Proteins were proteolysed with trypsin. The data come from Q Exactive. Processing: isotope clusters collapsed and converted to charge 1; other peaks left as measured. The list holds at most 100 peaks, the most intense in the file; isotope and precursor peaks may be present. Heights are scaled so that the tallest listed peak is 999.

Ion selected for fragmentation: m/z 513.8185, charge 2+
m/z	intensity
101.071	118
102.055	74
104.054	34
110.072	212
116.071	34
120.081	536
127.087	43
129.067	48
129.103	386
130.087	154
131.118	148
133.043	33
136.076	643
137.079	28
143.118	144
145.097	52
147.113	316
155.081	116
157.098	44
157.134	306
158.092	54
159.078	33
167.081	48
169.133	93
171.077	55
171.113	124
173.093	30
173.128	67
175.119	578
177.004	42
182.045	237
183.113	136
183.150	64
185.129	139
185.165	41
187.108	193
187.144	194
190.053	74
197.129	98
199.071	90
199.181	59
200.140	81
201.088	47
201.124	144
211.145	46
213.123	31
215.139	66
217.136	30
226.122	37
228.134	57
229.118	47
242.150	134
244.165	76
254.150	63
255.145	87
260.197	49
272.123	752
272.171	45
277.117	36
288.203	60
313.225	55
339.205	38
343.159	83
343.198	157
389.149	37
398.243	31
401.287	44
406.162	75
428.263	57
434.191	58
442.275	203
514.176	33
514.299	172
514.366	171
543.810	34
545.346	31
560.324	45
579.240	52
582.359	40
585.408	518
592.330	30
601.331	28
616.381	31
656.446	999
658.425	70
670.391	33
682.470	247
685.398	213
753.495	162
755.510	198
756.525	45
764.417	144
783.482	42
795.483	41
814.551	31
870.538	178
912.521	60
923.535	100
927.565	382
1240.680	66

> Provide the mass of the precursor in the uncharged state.
The value is 1025.622 Da, the product of (m/z − 1.00728) and 2.

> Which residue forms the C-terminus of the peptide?
Arginine, symbol R.

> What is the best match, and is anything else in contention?
VGDVAAIILR (almost certain, 99%)

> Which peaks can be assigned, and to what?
[(175.12, "y1"), (288.20, "y2"), (401.29, "y3"), (585.41, "y5"), (656.45, "y6"), (755.51, "y7"), (870.54, "y8"), (927.57, "y9"), (157.10, "b2"), (272.12, "b3"), (158.09, "y1-NH3"), (129.10, "a2"), (242.15, "int VAA"), (343.16, "int GDVA")]

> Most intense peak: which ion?
The ion y6 accounts for m/z 656.446: the last 6 residues (AAIILR), charge 1+.

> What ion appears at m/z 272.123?
The m/z 272.123 peak is b3, meaning the first 3 residues (VGD), charge 1+.